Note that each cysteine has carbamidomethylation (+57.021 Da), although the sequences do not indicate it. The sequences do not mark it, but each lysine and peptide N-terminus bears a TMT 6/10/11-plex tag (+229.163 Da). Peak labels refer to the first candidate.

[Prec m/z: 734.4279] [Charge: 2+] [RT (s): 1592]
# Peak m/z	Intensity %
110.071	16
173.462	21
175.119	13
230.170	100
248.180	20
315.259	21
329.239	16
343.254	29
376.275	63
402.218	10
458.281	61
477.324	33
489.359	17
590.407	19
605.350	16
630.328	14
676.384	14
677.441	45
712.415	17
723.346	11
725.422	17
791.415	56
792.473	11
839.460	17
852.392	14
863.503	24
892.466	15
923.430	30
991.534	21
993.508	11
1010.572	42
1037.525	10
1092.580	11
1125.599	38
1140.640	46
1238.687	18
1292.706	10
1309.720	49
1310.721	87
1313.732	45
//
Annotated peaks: 376.275 -> y1 +K | 477.324 -> y2 +T | 677.441 -> y4 +TV | 792.473 -> y5 +D | 863.503 -> y6 +A | 1010.572 -> y7 +F | 1125.599 -> y8 +D | 343.254 -> b1 +I | 458.281 -> b2 +D | 605.350 -> b3 +F | 676.384 -> b4 +A | 791.415 -> b5 +D | 892.466 -> b6 +T | 991.534 -> b7 +V | 1092.580 -> b8 +T | 315.259 -> a1 | 725.422 -> prec-H2O^2+ | 230.170 -> cleaved tag
Candidate: IDFADTVTK [very high, 99%]
Precursor mass error: +1.8 ppm | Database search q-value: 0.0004 | Residues the ladder does not order: none

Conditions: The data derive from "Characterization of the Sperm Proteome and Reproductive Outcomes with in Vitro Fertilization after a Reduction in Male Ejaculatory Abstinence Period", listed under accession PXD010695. The sample was taken from Homo sapiens. Experimental condition: material: sperm from semen; clinical group: normal. Protein cleavage by trypsin. Spectra from Orbitrap Fusion, fragmentation method HCD.